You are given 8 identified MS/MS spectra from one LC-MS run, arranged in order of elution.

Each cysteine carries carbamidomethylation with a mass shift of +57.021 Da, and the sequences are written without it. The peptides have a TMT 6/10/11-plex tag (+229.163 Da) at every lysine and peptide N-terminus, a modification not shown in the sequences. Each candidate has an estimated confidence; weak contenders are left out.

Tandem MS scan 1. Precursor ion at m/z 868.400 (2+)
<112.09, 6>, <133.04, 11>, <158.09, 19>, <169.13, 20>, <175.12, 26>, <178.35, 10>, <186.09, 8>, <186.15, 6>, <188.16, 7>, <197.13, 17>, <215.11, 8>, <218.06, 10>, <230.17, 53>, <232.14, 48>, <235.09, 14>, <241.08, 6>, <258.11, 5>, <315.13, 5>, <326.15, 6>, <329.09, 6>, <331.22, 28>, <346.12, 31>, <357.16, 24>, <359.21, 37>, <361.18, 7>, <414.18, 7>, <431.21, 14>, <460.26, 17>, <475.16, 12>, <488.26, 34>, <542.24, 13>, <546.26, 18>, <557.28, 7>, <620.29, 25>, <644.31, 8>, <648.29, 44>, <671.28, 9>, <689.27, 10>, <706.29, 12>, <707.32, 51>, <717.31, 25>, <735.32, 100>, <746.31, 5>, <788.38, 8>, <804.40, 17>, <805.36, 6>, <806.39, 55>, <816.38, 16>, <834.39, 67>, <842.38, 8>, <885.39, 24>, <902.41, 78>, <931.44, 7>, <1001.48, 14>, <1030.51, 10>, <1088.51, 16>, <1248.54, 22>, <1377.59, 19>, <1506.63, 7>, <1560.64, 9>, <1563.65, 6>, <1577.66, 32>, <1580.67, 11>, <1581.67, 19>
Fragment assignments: 112.09 immonium R-NH3; 133.04 immonium C(cam); 158.09 y1-NH3; 169.13 internal VP-CO; 175.12 y1; 186.09 internal GQ; 197.13 internal VP; 215.11 y2-NH3; 218.06 internal CG; 230.17 intact tag; 232.14 y2; 258.11 internal QE; 315.13 internal GQE; 331.22 a1; 346.12 internal CGQ; 357.16 internal PVC; 359.21 b1; 361.18 y3; 414.18 internal PVCG; 460.26 a2; 475.16 internal CGQE; 488.26 b2; 542.24 internal PVCGQ; 546.26 y5; 620.29 a3; 648.29 b3; 671.28 internal PVCGQE; 689.27 y6-NH3; 706.29 y6; 707.32 a4; 717.31 b4-H2O; 735.32 b4; 805.36 y7; 806.39 a5; 816.38 b5-H2O; 834.39 b5; 885.39 y8-NH3; 902.41 y8; 931.44 b6; 1001.48 y9; 1030.51 b7; 1088.51 y10; 1248.54 y11; 1377.59 y12
Leading candidate: EECSVPVCGQEGR
Probability: 99%
Alternatives: none found

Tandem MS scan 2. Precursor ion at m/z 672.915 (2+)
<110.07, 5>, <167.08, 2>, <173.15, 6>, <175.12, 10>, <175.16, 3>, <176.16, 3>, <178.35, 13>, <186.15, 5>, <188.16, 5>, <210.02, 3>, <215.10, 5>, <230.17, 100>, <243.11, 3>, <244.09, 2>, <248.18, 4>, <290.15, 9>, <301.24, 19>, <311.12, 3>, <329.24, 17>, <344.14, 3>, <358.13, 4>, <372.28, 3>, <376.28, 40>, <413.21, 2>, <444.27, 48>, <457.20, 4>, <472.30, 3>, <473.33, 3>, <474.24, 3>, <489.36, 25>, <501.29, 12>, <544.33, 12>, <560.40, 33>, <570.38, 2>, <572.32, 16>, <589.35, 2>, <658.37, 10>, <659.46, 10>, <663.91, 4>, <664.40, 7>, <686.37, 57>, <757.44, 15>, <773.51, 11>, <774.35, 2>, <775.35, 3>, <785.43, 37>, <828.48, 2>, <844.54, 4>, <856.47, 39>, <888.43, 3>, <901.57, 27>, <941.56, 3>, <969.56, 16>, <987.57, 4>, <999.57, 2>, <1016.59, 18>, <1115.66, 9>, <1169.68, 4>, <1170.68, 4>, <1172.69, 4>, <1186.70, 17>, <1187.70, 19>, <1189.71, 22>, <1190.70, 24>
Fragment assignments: 230.17 intact tag; 243.11 internal GAN; 244.09 internal DGA; 301.24 a1; 329.24 b1; 358.13 internal DGAN; 376.28 y1; 444.27 b2; 489.36 y2; 501.29 b3; 544.33 a4; 560.40 y3; 572.32 b4; 658.37 a5; 659.46 y4; 663.91 parent-H2O^2+; 664.40 parent-NH3^2+; 686.37 b5; 757.44 a6; 773.51 y5; 785.43 b6; 828.48 a7; 844.54 y6; 856.47 b7; 901.57 y7; 941.56 a8; 969.56 b8; 999.57 y8-NH3; 1016.59 y8
Leading candidate: VDGANVALK
Probability: 99%
Alternatives: none found

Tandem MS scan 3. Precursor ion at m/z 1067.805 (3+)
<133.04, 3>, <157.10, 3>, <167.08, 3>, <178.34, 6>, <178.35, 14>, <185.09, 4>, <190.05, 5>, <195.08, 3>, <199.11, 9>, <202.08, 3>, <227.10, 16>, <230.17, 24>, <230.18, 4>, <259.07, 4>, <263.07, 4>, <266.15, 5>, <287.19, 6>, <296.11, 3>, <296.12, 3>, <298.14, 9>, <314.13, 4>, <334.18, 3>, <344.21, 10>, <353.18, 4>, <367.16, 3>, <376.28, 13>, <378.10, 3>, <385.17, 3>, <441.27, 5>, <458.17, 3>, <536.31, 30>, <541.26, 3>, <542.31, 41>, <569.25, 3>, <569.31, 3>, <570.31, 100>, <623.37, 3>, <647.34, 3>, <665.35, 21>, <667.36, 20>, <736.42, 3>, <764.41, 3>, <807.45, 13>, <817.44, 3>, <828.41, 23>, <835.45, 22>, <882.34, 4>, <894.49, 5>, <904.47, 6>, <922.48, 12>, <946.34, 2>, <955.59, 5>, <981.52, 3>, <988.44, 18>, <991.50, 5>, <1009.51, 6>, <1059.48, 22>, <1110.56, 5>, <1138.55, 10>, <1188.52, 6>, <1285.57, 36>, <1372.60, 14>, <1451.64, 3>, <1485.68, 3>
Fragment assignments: 133.04 immonium C(cam); 157.10 internal SP-CO; 167.08 internal SP-H2O; 185.09 internal SP; 199.11 internal PE-CO; 202.08 internal NS; 227.10 internal PE; 230.17 intact tag; 263.07 internal M(+15.99)D; 266.15 internal PPA; 287.19 b1; 296.12 internal SPE-H2O; 298.14 internal PEA; 314.13 internal SPE; 344.21 b2; 353.18 internal PPAS; 376.28 y1; 378.10 internal M(+15.99)DD; 385.17 internal SPEA; 441.27 b3; 458.17 internal PEAC; 536.31 y2; 542.31 a4; 569.25 internal PPASSE; 570.31 b4; 647.34 y3-H2O; 665.35 y3; 667.36 b5; 736.42 a6; 764.41 b6; 807.45 a7; 817.44 b7-H2O; 828.41 y4; 835.45 b7; 894.49 a8; 904.47 b8-H2O; 922.48 b8; 981.52 a9; 988.44 y5; 991.50 b9-H2O; 1009.51 b9; 1059.48 y6; 1110.56 a10; 1138.55 b10; 1188.52 y7; 1372.60 y9; 1451.64 b13-CH4SO; 1485.68 y10
Leading candidate: GGPEPPASSEM(+15.99)DDNSLSPEACYECK
Probability: 99%
Alternatives: none found

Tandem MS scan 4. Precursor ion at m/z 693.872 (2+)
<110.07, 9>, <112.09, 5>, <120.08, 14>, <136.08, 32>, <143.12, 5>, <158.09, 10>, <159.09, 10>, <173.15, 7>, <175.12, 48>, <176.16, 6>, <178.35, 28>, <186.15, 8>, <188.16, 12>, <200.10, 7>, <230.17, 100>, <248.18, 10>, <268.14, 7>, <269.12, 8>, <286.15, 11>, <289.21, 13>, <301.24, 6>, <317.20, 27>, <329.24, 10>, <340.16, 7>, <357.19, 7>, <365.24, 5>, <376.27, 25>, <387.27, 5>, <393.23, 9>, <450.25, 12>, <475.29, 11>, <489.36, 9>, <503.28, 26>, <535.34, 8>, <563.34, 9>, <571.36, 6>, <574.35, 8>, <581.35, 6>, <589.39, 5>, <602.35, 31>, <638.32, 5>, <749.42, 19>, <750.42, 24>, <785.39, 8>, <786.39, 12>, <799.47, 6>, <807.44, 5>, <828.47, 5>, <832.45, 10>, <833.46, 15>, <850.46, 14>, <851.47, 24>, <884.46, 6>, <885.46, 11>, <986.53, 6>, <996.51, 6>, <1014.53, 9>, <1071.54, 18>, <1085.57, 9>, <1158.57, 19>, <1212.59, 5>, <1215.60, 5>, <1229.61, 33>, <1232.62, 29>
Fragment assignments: 112.09 immonium R-NH3; 120.08 immonium F; 136.08 immonium Y; 158.09 y1-NH3; 159.09 immonium W; 175.12 y1; 230.17 intact tag; 286.15 y2-NH3; 289.21 a1; 317.20 b1; 357.19 y3-NH3; 475.29 a2; 503.28 b2; 574.35 a3; 602.35 b3; 638.32 y5; 749.42 b4; 785.39 y6; 832.45 b5-H2O; 850.46 b5; 884.46 y7
Leading candidate: SWVFTYAQR
Probability: 99%
Alternatives: none found

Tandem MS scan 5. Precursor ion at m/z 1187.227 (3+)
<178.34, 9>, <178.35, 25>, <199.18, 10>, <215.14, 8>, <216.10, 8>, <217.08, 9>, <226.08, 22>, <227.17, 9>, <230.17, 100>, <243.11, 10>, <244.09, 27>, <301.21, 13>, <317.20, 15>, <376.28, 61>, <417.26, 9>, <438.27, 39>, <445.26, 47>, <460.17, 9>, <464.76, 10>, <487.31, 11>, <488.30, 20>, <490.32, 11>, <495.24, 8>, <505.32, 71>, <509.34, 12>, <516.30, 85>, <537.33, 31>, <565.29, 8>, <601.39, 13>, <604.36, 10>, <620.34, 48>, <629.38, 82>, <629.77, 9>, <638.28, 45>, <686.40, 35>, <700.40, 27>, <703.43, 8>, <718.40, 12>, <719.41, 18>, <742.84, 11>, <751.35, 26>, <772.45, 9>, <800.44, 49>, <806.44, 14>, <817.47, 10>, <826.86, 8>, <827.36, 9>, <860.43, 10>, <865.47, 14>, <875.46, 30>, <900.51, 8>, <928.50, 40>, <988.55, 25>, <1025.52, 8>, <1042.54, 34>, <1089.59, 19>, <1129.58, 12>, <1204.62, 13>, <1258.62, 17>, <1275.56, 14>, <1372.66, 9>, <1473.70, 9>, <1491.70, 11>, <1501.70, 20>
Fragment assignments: 230.17 intact tag; 301.21 b1; 376.28 y1; 438.27 b2; 490.32 y2; 495.24 b6^2+; 509.34 a3; 537.33 b3; 604.36 y3; 629.77 b9-H2O^2+; 700.40 b4; 718.40 y4; 860.43 b5; 865.47 y5; 1089.59 y7-NH3
Leading candidate: AHVYCEGDDVYDVMLNQTNLQFNNNK
Probability: 90%
Alternatives: none found

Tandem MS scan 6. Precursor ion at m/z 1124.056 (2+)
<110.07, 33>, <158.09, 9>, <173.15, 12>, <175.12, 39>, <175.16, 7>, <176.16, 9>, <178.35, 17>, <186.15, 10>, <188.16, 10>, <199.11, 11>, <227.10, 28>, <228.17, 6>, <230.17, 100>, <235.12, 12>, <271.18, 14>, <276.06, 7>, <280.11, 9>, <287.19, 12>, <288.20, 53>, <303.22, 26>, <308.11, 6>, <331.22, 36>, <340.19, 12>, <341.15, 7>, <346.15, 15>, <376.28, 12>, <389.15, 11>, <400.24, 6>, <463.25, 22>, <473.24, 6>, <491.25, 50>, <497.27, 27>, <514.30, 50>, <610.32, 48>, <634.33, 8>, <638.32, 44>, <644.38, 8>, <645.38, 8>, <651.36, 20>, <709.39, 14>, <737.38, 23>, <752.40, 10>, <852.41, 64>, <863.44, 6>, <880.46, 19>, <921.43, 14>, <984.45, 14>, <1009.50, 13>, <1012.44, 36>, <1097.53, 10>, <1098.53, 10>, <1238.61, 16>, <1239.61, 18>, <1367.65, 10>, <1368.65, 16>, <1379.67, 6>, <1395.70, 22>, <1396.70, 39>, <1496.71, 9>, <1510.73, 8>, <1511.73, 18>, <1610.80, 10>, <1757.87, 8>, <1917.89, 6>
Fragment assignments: 110.07 immonium H; 158.09 y1-NH3; 175.12 y1; 199.11 internal PE-CO; 227.10 internal PE; 230.17 intact tag; 235.12 internal HP; 271.18 y2-NH3; 276.06 internal DC; 280.11 internal CF-CO; 288.20 y2; 303.22 a1; 308.11 internal CF; 331.22 b1; 340.19 internal PEI; 389.15 internal DCL; 463.25 a2; 473.24 b2-H2O; 491.25 b2; 497.27 y4-NH3; 514.30 y4; 610.32 a3; 634.33 y5-NH3; 638.32 b3; 651.36 y5; 709.39 a4; 737.38 b4; 752.40 y6; 852.41 b5; 863.44 y7-NH3; 880.46 y7; 984.45 a6; 1009.50 y8; 1012.44 b6; 1238.61 b8; 1239.61 b8 M+1; 1367.65 b9; 1395.70 y11; 1510.73 y12
Leading candidate: TCFVDCLIEQTHPEIR
Probability: 99%
Alternatives: none found

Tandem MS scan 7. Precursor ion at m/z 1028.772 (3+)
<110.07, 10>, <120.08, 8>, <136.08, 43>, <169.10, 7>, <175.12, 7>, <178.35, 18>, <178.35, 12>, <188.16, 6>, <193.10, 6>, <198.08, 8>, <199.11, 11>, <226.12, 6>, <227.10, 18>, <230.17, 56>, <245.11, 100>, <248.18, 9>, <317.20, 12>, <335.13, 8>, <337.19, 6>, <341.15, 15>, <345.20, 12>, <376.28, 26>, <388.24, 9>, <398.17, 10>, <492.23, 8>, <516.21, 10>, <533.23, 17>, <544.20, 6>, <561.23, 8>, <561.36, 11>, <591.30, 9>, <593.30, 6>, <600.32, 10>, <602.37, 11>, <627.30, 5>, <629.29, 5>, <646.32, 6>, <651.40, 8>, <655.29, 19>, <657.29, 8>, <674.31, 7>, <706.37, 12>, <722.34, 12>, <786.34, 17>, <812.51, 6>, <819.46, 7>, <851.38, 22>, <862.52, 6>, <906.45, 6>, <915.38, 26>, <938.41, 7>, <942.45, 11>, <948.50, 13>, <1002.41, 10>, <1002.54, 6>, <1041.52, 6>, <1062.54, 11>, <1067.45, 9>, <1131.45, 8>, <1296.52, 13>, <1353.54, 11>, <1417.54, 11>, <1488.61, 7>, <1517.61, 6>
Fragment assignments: 136.08 immonium Y; 227.10 y2-H2O; 230.17 intact tag; 245.11 y2; 317.20 a1; 335.13 internal NGY; 341.15 internal PEN; 345.20 b1; 398.17 internal PENG; 492.23 b2; 561.23 internal PENGY; 591.30 b3-CH4SO; 627.30 a3; 655.29 b3; 674.31 internal PENGYL; 722.34 b4-CH4SO; 786.34 b4; 851.38 b5-CH4SO; 915.38 b5; 938.41 b6-CH4SO; 1002.41 b6; 1067.45 b7-CH4SO; 1131.45 b7; 1296.52 b10-CH4SO; 1353.54 b11-CH4SO; 1417.54 b11
Leading candidate: DM(+15.99)YMESEGGDGYLAPENGYLMEAAPE
Probability: 90%
Alternatives: none found

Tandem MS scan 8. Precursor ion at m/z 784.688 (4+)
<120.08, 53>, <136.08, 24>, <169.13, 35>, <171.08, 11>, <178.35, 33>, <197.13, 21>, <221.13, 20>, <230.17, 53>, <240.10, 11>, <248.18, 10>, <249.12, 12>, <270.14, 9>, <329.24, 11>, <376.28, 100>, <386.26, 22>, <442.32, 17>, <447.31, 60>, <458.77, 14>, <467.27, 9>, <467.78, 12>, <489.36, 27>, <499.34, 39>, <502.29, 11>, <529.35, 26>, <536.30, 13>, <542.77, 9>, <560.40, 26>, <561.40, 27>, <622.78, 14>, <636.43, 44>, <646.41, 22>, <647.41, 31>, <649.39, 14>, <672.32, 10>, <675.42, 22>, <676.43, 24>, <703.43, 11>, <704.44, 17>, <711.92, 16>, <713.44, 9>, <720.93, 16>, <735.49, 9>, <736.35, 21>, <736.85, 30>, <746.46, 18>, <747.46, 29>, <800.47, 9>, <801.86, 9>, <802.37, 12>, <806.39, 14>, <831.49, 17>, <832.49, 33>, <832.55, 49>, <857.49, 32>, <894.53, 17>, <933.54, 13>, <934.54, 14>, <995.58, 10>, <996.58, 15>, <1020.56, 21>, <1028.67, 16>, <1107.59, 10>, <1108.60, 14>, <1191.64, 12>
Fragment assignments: 120.08 immonium F; 136.08 immonium Y; 230.17 intact tag; 270.14 internal PTA; 329.24 b1; 376.28 y1; 442.32 b2; 489.36 y2; 529.35 b3; 636.43 y3; 713.44 b5; 735.49 y4; 747.46 y12-H2O^2+; 800.47 b6; 832.55 y5; 857.49 b7; 1020.56 b8; 1028.67 y7; 1107.59 b9
Leading candidate: VISPSSGYSSQSNTPTALTPVPVFLK
Probability: 99%
Alternatives: none found
Likely co-fragmented peptide: GVIFGQTSSTFTFADLAK [z=3] - 386.26 b2; 447.31 y2; 499.34 b3; 560.40 y3; 646.41 b4; 675.42 y4; 703.43 b5; 746.46 y5; 831.49 b6

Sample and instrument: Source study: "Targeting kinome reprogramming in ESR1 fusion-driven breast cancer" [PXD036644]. Species listed for the study: Homo sapiens and Mus musculus. Cryo-pulverized tumors lysed in 8M urea, LysC/trypsin digested, TMT11 labelled, high-pH RP fractionated (96 to 25 fractions); Fe-NTA phosphopeptide enrichment; Easy-nLC 1200 with Orbitrap Fusion Lumos, HCD. The sample: material: patient-derived xenograft tumor; clinical group: ER-positive breast cancer; fraction: 04. The proteins had been digested by trypsin. Precursors were fragmented using HCD.